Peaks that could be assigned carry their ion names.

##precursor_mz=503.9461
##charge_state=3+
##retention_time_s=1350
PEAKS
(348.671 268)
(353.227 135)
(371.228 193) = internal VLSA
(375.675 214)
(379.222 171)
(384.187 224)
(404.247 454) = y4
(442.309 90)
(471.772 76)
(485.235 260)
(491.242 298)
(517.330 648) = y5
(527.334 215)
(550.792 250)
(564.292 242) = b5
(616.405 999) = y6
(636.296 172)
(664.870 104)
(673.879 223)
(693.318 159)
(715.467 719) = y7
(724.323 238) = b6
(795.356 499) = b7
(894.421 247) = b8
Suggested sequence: LQHANC[Carbamidomethyl]AVVLSAVK
Estimated probability: 0.90
Mods: carbamidomethylation on C6
Molecular formula: C65H112N20O19S
Mass error: +2.1 ppm
Intensity explained: 60%
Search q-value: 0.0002
Observed mass: 1508.816 Da

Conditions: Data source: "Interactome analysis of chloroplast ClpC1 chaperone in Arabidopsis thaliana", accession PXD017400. This one is from Arabidopsis thaliana. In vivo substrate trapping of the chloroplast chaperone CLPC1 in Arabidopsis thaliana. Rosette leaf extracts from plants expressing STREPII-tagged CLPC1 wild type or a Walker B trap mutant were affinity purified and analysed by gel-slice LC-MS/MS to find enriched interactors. Sample details: material: rosette leaf, StrepTactin affinity eluate. Proteins were subjected to digestion with trypsin. Which instrument? Q Exactive.